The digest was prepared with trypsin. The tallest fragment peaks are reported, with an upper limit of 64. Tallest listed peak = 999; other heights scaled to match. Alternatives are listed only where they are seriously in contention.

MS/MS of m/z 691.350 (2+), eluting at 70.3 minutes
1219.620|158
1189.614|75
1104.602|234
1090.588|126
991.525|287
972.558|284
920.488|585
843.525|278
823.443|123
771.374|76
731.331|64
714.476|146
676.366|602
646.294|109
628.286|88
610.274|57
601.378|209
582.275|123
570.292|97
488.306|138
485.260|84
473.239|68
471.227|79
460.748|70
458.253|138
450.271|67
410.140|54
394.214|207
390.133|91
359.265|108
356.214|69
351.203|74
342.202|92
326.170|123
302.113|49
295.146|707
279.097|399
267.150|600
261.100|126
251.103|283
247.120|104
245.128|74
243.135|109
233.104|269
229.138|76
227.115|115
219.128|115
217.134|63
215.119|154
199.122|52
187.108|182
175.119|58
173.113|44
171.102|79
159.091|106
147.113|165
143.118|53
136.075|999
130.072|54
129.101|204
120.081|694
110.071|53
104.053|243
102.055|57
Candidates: {"YDMEEIIEVLK": 0.99}
PTMs: none
Formula: C62H100N12O21S
Theoretical neutral mass: 1380.6847 Da
Intensity explained: 32%
Bonds covered: 7 of 10
Measured neutral mass: 1380.685 Da
Residues whose order the peaks leave open: Y1-D2, V9-L10
Fragment matches:
- 136.075: Imm-Y
- 279.097: b(2)
- 972.558: y(8)
- 251.103: a(2)
- 843.525: y(7)
- 104.053: Imm-M
- 129.101: y(1)-H2O
- 147.113: y(1)
- 714.476: y(6)
- 488.306: y(4)
- 359.265: y(3)
- 342.202: internal-IEV
- 390.133: internal-MEE
- 485.260: internal-EEII
- 102.055: Imm-E
- 410.140: b(3)